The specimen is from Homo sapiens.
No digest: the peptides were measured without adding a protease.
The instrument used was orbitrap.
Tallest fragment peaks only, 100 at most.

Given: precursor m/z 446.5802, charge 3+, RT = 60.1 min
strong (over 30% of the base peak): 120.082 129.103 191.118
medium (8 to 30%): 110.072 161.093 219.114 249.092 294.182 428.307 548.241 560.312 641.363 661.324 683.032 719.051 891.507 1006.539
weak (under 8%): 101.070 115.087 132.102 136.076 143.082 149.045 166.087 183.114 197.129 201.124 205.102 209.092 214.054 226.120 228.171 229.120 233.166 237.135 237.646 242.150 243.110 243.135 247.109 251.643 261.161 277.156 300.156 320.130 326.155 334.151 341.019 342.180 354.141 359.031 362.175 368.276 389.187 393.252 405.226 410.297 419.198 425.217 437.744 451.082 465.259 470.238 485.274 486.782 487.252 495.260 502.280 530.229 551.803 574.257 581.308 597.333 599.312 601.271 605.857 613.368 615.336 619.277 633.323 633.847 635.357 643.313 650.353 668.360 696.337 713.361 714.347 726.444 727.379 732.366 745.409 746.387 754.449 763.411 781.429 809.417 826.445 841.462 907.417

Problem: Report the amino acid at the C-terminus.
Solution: Phenylalanine (F).

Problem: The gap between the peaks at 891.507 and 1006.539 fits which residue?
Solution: The residue matching the gap of 115.032 is aspartate (D), residue mass 115.027.

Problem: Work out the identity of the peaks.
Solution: y1 +F at 166.087, y2 +K at 294.182, y3 +V at 393.252, y3²⁺ at 197.129, y4²⁺ +Q at 261.161, y5 +N at 635.357, y6 +Q at 763.411, y7 +K at 891.507, y8 +D at 1006.539, y9²⁺ +L at 560.312, y10²⁺ +F at 633.847, b2 +AF at 219.114, y2-NH3 at 277.156, y6-NH3 at 746.387, y7-NH3²⁺ at 437.744, y8-NH3²⁺ at 495.260, y9-NH3²⁺ at 551.803, a2 at 191.118, int. NQV at 342.180, int. QNQV at 470.238, int. LDKQ at 485.274, Imm-Q at 101.070, Imm-F at 120.082

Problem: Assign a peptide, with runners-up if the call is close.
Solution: AFLDKQNQVKF
Confidence: 99%

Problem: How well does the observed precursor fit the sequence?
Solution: The calculated m/z is 446.5786, so the error is +3.6 ppm.